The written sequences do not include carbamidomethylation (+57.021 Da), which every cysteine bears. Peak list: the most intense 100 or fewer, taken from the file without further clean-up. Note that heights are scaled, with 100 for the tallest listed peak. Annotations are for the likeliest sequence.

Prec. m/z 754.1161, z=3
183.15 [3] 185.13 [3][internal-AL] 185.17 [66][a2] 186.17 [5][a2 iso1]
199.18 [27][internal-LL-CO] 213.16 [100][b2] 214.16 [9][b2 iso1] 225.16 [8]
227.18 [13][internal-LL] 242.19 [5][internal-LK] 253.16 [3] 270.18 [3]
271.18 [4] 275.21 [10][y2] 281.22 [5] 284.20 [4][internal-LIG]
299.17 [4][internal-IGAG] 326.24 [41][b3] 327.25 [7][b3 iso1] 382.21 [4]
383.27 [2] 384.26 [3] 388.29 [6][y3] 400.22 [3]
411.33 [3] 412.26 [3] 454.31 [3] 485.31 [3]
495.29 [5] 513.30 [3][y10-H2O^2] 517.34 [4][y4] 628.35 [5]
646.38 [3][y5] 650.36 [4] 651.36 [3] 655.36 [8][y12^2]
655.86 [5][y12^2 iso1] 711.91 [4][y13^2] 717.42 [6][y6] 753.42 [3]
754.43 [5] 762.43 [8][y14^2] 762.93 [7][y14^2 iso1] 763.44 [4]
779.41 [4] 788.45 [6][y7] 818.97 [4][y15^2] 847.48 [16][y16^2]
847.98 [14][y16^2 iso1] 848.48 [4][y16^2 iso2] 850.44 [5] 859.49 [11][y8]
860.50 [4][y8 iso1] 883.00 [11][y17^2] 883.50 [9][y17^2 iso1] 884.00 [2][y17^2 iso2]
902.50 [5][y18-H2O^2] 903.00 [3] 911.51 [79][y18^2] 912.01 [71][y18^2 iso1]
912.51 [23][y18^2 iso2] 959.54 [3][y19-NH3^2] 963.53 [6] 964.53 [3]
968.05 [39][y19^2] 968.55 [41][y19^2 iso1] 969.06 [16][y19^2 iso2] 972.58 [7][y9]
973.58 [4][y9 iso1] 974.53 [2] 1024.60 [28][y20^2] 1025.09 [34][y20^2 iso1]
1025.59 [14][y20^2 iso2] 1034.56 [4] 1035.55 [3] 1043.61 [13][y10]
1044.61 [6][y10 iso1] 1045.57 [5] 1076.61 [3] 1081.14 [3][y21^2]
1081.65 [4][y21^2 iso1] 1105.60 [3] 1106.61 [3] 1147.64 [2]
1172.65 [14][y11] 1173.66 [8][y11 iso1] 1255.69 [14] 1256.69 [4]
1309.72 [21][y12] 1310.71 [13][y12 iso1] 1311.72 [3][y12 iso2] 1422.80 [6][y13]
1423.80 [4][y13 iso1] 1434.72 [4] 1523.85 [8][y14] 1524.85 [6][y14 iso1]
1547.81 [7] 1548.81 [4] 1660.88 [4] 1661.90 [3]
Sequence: VLLIGAGITLHEALAAAEELKK
Estimated confidence: confident, 99%
Modifications: none | Theoretical neutral mass: 2259.3202 Da | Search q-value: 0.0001 | Protein match: transketolase (692848, Q2F645) | Residues: 503-524 | Protein's organism: Bombyx mori | Precursor neutral mass: 2259.326 Da | Order not shown by the fragments: none

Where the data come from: The sample under study is from Bombyx mori. Experimental condition: material: whole animal; time: pupa, day 3 post-pupation; stage: pupa. Digestion of the proteins employed trypsin. The mass spectrometer used was Orbitrap Exploris 480, with HCD as the fragmentation method.